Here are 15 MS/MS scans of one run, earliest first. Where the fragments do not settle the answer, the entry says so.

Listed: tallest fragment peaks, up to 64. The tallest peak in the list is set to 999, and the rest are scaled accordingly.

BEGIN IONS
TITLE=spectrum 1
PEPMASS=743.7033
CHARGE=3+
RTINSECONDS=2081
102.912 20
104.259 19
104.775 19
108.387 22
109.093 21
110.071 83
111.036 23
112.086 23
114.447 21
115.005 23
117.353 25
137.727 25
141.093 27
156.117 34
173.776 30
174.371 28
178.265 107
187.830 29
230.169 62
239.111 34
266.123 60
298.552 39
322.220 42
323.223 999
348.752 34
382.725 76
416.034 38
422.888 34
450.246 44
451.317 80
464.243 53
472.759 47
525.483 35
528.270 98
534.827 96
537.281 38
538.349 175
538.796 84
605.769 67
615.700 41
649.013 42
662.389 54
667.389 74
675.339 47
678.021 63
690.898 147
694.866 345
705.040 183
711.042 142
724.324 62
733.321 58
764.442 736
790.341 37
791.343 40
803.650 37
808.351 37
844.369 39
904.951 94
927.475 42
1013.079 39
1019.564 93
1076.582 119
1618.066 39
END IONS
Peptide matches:
1. (+304.21)-VSSET(+79.97)HQGPGTPESK(+304.21) (toss-up, 55%)
2. (+304.21)-VS(+79.97)SETHQGPGTPESK(+304.21) (long shot, 20%)
3. (+304.21)-VSS(+79.97)ETHQGPGTPESK(+304.21) (long shot, 20%)
Too few site-determining ions to place the modification firmly.
What each peak is for the leading candidate: 451.317 is y1, 538.349 is y2, 667.389 is y3, 764.442 is y4, 382.725 is y4^2, 1019.564 is y7, 1076.582 is y8, 538.796 is y8^2, 605.769 is b8^2, 927.475 is b6-98, 464.243 is b6-98^2, 528.270 is b7-98^2, 724.324 is b11-18^2, 711.042 is precursor-98^3, 110.071 is H immonium

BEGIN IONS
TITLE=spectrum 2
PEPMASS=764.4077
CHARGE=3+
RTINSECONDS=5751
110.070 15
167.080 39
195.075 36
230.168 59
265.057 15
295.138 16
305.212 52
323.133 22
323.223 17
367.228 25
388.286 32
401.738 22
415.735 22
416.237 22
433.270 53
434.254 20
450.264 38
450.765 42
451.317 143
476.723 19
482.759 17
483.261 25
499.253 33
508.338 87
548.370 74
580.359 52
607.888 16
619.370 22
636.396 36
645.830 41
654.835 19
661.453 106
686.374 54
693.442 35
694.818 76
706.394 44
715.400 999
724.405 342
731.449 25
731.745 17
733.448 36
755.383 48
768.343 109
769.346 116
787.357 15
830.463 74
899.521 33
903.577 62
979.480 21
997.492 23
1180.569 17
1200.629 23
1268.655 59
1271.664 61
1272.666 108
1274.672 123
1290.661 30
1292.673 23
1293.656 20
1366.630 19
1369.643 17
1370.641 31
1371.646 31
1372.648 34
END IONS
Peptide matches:
1. (+304.21)-SRSTT(+79.97)ELNDPLIEK(+304.21) (long shot, 20%)
2. (+304.21)-SRS(+79.97)TTELNDPLIEK(+304.21) (long shot, 15%)
3. (+304.21)-S(+79.97)RSTTELNDPLIEK(+304.21) (long shot, 10%)
4. (+304.21)-SRST(+79.97)TELNDPLIEK(+304.21) (long shot, 10%)
Too few site-determining ions to place the modification firmly.
What each peak is for the leading candidate: 451.317 is y1, 580.359 is y2, 693.442 is y3, 903.577 is y5, 694.818 is b9^2, 1290.661 is b9-98, 645.830 is b9-98^2, 731.745 is precursor-98^3, 305.212 is whole tag

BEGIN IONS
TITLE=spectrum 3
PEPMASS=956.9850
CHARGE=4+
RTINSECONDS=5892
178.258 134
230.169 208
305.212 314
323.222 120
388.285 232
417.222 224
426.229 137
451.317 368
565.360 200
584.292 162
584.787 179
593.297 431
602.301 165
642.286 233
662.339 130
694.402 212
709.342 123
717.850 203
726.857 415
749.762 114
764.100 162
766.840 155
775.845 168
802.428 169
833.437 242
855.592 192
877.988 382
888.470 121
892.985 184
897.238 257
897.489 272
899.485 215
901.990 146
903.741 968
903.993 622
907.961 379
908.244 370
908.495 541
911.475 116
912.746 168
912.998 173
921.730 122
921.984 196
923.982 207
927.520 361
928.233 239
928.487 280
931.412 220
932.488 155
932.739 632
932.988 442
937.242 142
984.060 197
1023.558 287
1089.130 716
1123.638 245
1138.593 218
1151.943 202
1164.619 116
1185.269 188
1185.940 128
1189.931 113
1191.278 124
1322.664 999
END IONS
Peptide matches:
1. (+304.21)-RTS(+79.97)SDHTNPTS(+79.97)PLLVK(+304.21)PSDLSEENK(+304.21) (toss-up, 40%)
2. (+304.21)-RTSS(+79.97)DHTNPTS(+79.97)PLLVK(+304.21)PSDLSEENK(+304.21) (long shot, 35%)
3. (+304.21)-RT(+79.97)SSDHTNPTS(+79.97)PLLVK(+304.21)PSDLSEENK(+304.21) (long shot, 20%)
Too few site-determining ions to place the modification firmly.
What each peak is for the leading candidate: 451.317 is y1, 565.360 is y2, 694.402 is y3, 1023.558 is y6, 1138.593 is y7, 1322.664 is y9, 877.988 is y10^2, 927.520 is y11^2, 984.060 is y12^2, 1089.130 is y14^2, 931.412 is b5, 642.286 is b8^2, 1123.638 is y15-98^2, 833.437 is b5-98, 417.222 is b5-98^2, 593.297 is b8-98^2, 775.845 is b11-98^2, 932.488 is precursor-98^4, 855.592 is int(PLLVK(+304.21)), 305.212 is whole tag, 932.739 is precursor-98^4 M+1, 932.988 is precursor-98^4 M+2

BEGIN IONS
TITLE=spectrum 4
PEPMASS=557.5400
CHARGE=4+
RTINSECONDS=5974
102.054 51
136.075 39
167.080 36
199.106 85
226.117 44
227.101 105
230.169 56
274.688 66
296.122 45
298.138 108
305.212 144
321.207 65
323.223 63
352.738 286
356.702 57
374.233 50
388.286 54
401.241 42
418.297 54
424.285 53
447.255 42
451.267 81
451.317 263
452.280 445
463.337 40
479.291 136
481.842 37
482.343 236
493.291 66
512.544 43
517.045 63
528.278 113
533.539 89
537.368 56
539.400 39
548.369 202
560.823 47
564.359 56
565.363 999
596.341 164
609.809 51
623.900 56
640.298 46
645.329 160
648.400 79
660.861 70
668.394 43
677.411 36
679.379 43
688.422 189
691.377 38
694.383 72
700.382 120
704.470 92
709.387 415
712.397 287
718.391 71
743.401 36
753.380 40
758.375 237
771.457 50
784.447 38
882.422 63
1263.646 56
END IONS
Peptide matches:
1. (+304.21)-FLM(+15.99)PEAYPSS(+79.97)PRK(+304.21) (likely, 65%)
2. (+304.21)-FLM(+15.99)PEAYPS(+79.97)SPRK(+304.21) (long shot, 30%)
Too few site-determining ions to place the modification firmly.
What each peak is for the leading candidate: 451.317 is y1, 704.470 is y3, 352.738 is y3^2, 528.278 is y6^2, 609.809 is y7^2, 645.329 is y8^2, 758.375 is y10^2, 452.280 is b1, 565.363 is b2, 712.397 is b3, 479.291 is y6-98^2, 560.823 is y7-98^2, 596.341 is y8-98^2, 660.861 is y9-98^2, 709.387 is y10-98^2, 648.400 is b3-64, 694.383 is b3-18, 424.285 is a1, 537.368 is a2, 199.106 is int(PE-28), 227.101 is int(PE), 298.138 is int(PEA), 102.054 is E immonium, 136.075 is Y immonium, 305.212 is whole tag

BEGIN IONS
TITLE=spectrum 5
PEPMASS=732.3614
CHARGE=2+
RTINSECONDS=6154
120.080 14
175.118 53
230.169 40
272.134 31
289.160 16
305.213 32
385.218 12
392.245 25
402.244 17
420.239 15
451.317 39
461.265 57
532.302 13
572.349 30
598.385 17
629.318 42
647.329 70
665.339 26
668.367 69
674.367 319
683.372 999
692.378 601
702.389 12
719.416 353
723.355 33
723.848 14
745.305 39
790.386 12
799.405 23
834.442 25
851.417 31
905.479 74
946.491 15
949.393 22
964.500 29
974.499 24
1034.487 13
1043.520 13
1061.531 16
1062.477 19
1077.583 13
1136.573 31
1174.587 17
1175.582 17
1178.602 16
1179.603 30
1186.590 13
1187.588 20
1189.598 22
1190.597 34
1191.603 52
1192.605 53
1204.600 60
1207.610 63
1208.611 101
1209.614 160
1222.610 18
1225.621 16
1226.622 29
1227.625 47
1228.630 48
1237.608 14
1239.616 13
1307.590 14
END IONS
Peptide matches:
1. (+304.21)-SS(+79.97)ADFGLLNR (near certain, 98%)
What each peak is: 175.118 is y1, 289.160 is y2, 402.244 is y3, 572.349 is y5, 719.416 is y6, 834.442 is y7, 905.479 is y8, 392.245 is b1, 745.305 is b4, 949.393 is b6, 1062.477 is b7, 272.134 is y2-17, 385.218 is y3-17, 702.389 is y6-17, 974.499 is y9-98, 461.265 is b2-98, 532.302 is b3-98, 647.329 is b4-98, 851.417 is b6-98, 964.500 is b7-98, 1077.583 is b8-98, 1034.487 is a7, 683.372 is precursor-98^2, 723.355 is precursor-18^2, 723.848 is precursor-17^2, 120.080 is F immonium, 305.213 is whole tag

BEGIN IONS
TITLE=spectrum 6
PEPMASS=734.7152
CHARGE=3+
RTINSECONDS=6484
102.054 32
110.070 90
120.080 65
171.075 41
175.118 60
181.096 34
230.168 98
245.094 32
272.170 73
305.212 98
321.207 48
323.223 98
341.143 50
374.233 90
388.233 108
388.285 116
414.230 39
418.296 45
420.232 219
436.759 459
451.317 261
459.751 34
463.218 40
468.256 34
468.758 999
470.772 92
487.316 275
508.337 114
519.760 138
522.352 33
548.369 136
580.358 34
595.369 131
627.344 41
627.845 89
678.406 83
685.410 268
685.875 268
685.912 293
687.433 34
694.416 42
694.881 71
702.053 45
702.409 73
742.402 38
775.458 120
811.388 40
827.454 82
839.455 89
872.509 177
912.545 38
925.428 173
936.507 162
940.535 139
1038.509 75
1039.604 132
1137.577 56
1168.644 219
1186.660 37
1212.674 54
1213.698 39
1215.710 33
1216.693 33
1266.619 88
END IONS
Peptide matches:
1. (+304.21)-S(+79.97)LPENIVEPPM(+15.99)SGK(+304.21) (near certain, 98%)
What each peak is: 451.317 is y1, 508.337 is y2, 595.369 is y3, 742.402 is y4, 839.455 is y5, 420.232 is y5^2, 936.507 is y6, 468.758 is y6^2, 811.388 is b4, 925.428 is b5, 1038.509 is b6, 1137.577 is b7, 1266.619 is b8, 678.406 is y4-64, 775.458 is y5-64, 388.233 is y5-64^2, 872.509 is y6-64, 436.759 is y6-64^2, 459.751 is y6-18^2, 1213.698 is y9-64, 487.316 is b2-98, 827.454 is b5-98, 940.535 is b6-98, 1039.604 is b7-98, 1168.644 is b8-98, 702.053 is precursor-98^3, 245.094 is int(PM(+15.99)), 341.143 is int(PEN), 102.054 is E immonium, 305.212 is whole tag

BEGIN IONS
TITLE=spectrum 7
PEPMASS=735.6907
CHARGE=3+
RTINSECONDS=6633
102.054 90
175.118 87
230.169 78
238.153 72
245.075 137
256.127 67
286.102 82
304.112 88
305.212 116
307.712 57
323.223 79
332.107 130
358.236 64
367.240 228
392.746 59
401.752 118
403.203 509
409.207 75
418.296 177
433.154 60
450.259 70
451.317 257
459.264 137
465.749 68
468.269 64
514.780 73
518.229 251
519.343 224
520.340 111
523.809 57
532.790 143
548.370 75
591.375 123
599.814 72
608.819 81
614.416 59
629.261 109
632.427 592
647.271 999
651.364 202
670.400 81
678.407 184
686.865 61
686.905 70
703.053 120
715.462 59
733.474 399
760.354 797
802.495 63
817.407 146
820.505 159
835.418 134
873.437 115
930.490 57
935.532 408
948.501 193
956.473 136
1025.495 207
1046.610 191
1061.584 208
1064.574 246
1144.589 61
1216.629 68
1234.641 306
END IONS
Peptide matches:
1. (+304.21)-LTLTSDEST(+79.97)LIEDGNGR (very likely, 85%)
2. (+304.21)-LTLTSDES(+79.97)TLIEDGNGR (long shot, 10%)
Too few site-determining ions to place the modification firmly.
What each peak is for the leading candidate: 175.118 is y1, 403.203 is y4, 518.229 is y5, 647.271 is y6, 760.354 is y7, 873.437 is y8, 418.296 is b1, 519.343 is b2, 632.427 is b3, 733.474 is b4, 820.505 is b5, 935.532 is b6, 1064.574 is b7, 629.261 is y6-18, 956.473 is y9-98, 614.416 is b3-18, 715.462 is b4-18, 802.495 is b5-18, 1234.641 is b9-98, 245.075 is int(DE), 286.102 is int(TSD-18), 304.112 is int(TSD), 332.107 is int(SDE), 433.154 is int(TSDE), 102.054 is E immonium, 305.212 is whole tag

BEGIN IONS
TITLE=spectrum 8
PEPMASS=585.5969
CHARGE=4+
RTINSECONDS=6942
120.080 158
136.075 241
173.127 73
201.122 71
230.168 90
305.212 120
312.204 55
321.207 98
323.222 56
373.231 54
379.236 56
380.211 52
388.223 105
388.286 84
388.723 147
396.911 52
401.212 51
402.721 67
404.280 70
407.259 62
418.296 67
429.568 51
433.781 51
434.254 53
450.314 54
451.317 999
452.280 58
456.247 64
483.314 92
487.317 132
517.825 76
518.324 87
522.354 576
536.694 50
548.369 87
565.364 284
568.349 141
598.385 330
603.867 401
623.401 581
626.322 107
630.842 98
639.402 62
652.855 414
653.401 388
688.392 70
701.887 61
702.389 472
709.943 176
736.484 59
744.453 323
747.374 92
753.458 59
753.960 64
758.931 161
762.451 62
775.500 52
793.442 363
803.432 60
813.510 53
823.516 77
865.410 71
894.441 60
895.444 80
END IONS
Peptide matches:
1. (+304.21)-EK(+304.21)VS(+79.97)TAVLSITAK(+304.21) (very likely, 90%)
2. (+304.21)-EK(+304.21)VST(+79.97)AVLSITAK(+304.21) (long shot, 5%)
Too few site-determining ions to place the modification firmly.
What each peak is for the leading candidate: 451.317 is y1, 522.354 is y2, 623.401 is y3, 312.204 is y3^2, 736.484 is y4, 823.516 is y5, 434.254 is b1, 433.781 is b2^2, 483.314 is b3^2, 652.855 is b6^2, 702.389 is b7^2, 758.931 is b8^2, 517.825 is b4-98^2, 568.349 is b5-98^2, 603.867 is b6-98^2, 653.401 is b7-98^2, 709.943 is b8-98^2, 753.458 is b9-98^2, 793.442 is b9-18^2, 173.127 is int(LS-28), 201.122 is int(LS), 305.212 is whole tag, 518.324 is b4-98^2 M+1, 753.960 is b9-98^2 M+1

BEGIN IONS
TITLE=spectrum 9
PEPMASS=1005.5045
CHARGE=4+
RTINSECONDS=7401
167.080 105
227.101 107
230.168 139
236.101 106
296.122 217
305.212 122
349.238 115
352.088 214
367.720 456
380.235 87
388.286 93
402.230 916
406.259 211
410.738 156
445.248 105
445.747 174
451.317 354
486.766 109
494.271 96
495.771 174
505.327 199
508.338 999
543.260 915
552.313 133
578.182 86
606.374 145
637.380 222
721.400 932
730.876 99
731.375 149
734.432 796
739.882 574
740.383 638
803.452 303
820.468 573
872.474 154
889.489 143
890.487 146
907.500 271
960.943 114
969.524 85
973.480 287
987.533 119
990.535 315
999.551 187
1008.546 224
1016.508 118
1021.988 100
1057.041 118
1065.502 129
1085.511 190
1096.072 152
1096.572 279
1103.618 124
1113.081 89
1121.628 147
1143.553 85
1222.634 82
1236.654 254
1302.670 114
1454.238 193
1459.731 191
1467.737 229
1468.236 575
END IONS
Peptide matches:
1. (+304.21)-TVTDVSTIDGNAAELVSGRPLSDTTEPSS(+79.97)PEGK(+304.21) (near certain, 99%)
What each peak is: 451.317 is y1, 508.338 is y2, 637.380 is y3, 734.432 is y4, 367.720 is y4^2, 1085.511 is y7, 543.260 is y7^2, 406.259 is b1, 505.327 is b2, 606.374 is b3, 721.400 is b4, 820.468 is b5, 907.500 is b6, 1008.546 is b7, 1121.628 is b8, 1236.654 is b9, 1096.072 is b19^2, 1467.737 is b26^2, 803.452 is y5-98, 402.230 is y5-98^2, 890.487 is y6-98, 445.747 is y6-98^2, 987.533 is y7-98, 494.271 is y7-98^2, 889.489 is b6-18, 990.535 is b7-18, 1103.618 is b8-18, 227.101 is int(EP), 352.088 is int(PSS(+79.97)), 578.182 is int(PSS(+79.97)PE), 305.212 is whole tag, 1096.572 is b19^2 M+1, 1468.236 is b26^2 M+1

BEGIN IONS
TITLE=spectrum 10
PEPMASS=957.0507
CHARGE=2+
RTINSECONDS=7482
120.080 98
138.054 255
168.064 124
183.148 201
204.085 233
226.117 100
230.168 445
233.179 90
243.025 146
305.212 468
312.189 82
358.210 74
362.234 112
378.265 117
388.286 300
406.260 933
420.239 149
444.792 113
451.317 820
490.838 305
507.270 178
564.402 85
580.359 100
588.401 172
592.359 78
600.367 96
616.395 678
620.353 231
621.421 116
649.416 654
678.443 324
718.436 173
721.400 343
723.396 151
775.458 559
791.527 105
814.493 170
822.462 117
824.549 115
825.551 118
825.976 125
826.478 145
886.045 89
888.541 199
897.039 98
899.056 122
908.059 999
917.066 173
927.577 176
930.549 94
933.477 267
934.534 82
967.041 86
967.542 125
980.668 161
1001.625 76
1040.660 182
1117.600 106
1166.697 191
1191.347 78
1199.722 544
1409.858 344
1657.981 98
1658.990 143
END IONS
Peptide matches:
1. (+304.21)-TPLPTIIGS(+79.97)PTK(+304.21) (near certain, 99%)
What each peak is: 451.317 is y1, 649.416 is y3, 406.260 is b1, 616.395 is b3, 814.493 is b5, 927.577 is b6, 1040.660 is b7, 718.436 is y4-98, 775.458 is y5-98, 888.541 is y6-98, 1001.625 is y7-98, 1199.722 is y9-98, 600.367 is y9-98^2, 1409.858 is y11-98, 1166.697 is b9-98, 378.265 is a1, 588.401 is a3, 908.059 is precursor-98^2, 312.189 is int(LPT), 305.212 is whole tag

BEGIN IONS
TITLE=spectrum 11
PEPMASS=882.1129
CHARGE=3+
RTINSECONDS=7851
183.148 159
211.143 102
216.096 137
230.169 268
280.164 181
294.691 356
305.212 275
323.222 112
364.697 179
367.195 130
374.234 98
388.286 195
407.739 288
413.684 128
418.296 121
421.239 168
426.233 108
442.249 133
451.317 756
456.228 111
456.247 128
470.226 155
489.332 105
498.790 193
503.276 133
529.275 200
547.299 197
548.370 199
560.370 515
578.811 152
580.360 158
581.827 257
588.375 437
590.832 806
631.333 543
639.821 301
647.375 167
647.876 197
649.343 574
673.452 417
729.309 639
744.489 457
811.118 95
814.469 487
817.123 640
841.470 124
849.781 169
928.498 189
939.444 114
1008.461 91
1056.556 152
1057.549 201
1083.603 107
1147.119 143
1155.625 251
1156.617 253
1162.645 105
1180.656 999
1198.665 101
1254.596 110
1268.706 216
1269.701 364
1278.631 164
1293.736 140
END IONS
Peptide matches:
1. (+304.21)-S(+79.97)EQPLSQVLPSLS(+79.97)PEHK(+304.21) (near certain, 99%)
What each peak is: 451.317 is y1, 588.375 is y2, 294.691 is y2^2, 814.469 is y4, 407.739 is y4^2, 1278.631 is y8, 639.821 is y8^2, 729.309 is b3, 939.444 is b5, 442.249 is y5-98^2, 498.790 is y6-98^2, 1083.603 is y7-98, 1180.656 is y8-98, 590.832 is y8-98^2, 1293.736 is y9-98, 647.375 is y9-98^2, 503.276 is b2-98, 631.333 is b3-98, 841.470 is b5-98, 928.498 is b6-98, 1008.461 is b6-18, 1056.556 is b7-98, 1155.625 is b8-98, 1268.706 is b9-98, 183.148 is int(PL-28), 211.143 is int(PL), 216.096 is int(SQ), 426.233 is int(QPLS), 305.212 is whole tag, 647.876 is y9-98^2 M+1

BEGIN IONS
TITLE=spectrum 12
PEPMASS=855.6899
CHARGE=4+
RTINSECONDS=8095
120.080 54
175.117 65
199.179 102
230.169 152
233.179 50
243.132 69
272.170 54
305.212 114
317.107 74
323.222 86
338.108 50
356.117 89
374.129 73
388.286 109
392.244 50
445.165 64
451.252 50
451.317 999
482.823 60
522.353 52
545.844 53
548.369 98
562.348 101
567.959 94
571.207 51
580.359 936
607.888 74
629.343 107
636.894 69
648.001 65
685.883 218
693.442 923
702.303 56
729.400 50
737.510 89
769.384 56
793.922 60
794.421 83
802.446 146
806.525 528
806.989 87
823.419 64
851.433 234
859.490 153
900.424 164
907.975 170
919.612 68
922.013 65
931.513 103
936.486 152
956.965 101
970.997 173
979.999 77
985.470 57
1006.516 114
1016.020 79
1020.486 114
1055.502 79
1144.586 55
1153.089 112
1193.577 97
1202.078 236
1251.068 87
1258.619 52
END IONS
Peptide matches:
1. (+304.21)-K(+304.21)LNS(+79.97)GS(+79.97)LSEDLGSAGGSGDIILEK(+304.21) (near certain, 98%)
What each peak is: 451.317 is y1, 580.359 is y2, 693.442 is y3, 806.525 is y4, 919.612 is y5, 737.510 is b1, 482.823 is b3^2, 900.424 is b10^2, 956.965 is b11^2, 985.470 is b12^2, 1251.068 is b19^2, 562.348 is y2-18, 802.446 is y14-17^2, 545.844 is b5-98^2, 629.343 is b6-98^2, 685.883 is b7-98^2, 729.400 is b8-98^2, 769.384 is b8-18^2, 793.922 is b9-98^2, 907.975 is b11-98^2, 936.486 is b12-98^2, 979.999 is b13-98^2, 1020.486 is b13-17^2, 1055.502 is b14-18^2, 1202.078 is b19-98^2, 1258.619 is b20-98^2, 851.433 is precursor-17^4, 243.132 is int(LE), 317.107 is int(GSGD), 338.108 is int(GS(+79.97)L), 305.212 is whole tag, 794.421 is b9-98^2 M+1

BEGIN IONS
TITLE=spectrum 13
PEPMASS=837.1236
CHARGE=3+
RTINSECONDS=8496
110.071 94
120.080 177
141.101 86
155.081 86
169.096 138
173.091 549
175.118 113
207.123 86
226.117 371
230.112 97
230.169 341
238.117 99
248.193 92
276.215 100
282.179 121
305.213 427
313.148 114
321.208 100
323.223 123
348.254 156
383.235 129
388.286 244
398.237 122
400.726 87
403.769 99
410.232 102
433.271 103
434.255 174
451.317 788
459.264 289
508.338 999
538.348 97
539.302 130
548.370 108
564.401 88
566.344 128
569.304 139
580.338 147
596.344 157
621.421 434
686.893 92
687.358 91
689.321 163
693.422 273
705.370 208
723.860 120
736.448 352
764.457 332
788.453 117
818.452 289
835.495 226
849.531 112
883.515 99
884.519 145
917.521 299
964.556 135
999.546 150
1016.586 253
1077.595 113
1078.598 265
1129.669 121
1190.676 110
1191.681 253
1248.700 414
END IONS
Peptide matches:
1. (+304.21)-EPSSLVVINQPAPIAPQFSGPG (very likely, 90%)
What each peak is: 173.091 is y2, 230.112 is y3, 689.321 is y7, 434.255 is b1, 705.370 is b4, 818.452 is b5, 917.521 is b6, 1016.586 is b7, 1129.669 is b8, 155.081 is y2-18, 687.358 is b4-18, 120.080 is F immonium, 305.213 is whole tag

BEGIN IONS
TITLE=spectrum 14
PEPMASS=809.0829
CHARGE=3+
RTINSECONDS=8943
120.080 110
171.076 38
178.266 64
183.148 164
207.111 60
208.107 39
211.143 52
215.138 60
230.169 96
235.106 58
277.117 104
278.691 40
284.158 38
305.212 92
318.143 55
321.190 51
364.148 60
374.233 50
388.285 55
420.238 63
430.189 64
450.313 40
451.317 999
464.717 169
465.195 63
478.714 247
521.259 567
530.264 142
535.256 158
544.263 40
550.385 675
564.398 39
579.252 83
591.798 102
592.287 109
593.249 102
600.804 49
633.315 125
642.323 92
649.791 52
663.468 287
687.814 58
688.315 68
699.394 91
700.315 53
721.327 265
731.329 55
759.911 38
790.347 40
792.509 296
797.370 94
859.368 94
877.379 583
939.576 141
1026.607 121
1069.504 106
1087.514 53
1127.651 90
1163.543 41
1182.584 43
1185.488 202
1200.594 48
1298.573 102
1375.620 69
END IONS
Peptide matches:
1. (+304.21)-DGDESS(+79.97)PILTSFELVK(+304.21) (likely, 65%)
2. (+304.21)-DGDES(+79.97)SPILTSFELVK(+304.21) (long shot, 30%)
Too few site-determining ions to place the modification firmly.
What each peak is for the leading candidate: 451.317 is y1, 550.385 is y2, 663.468 is y3, 792.509 is y4, 939.576 is y5, 1026.607 is y6, 1127.651 is y7, 420.238 is b1, 592.287 is b3, 721.327 is b4, 1185.488 is b8, 1298.573 is b9, 790.347 is b5-18, 877.379 is b6-98, 1087.514 is b8-98, 1200.594 is b9-98, 183.148 is int(PI-28), 207.111 is int(SF-28), 211.143 is int(PI), 215.138 is int(LT), 235.106 is int(SF), 277.117 is int(FE), 364.148 is int(SFE), 465.195 is int(TSFE), 120.080 is F immonium, 305.212 is whole tag

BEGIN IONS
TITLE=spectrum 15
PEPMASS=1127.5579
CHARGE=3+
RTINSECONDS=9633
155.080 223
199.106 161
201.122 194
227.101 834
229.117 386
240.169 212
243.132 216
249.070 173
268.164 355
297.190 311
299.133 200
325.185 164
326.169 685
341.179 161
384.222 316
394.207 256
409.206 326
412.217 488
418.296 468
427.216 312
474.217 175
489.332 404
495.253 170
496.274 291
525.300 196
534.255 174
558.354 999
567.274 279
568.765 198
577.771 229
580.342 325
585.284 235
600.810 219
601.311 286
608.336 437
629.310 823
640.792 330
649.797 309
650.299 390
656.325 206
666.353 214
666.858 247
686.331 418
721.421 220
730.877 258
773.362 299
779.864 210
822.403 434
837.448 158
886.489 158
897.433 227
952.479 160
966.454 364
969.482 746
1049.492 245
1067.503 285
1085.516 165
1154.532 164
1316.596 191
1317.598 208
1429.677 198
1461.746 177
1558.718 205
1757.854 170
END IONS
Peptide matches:
1. (+304.21)-LAS(+79.97)PSGSTSSGLEVVAPEVTSAPVSGPGILDD (very likely, 90%)
What each peak is: 249.070 is y2, 629.310 is y6, 686.331 is y7, 773.362 is y8, 969.482 is y10, 418.296 is b1, 489.332 is b2, 656.325 is b3, 897.433 is b6, 1085.516 is b8, 1316.596 is b11, 1429.677 is b12, 1558.718 is b13, 558.354 is b3-98, 822.403 is b5-18, 886.489 is b7-98, 966.454 is b7-18, 1067.503 is b8-18, 1154.532 is b9-18, 268.164 is int(VAP), 299.133 is int(SGPG), 325.185 is int(GPGI), 326.169 is int(PEV), 341.179 is int(PVSG), 427.216 is int(PEVT), 495.253 is int(PVSGPG), 496.274 is int(PGILD), 585.284 is int(PEVTSA), 1317.598 is b11 M+1

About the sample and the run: Recorded for this sample: fraction: 7. The proteins were cleaved with trypsin. Fragmentation used: HCD.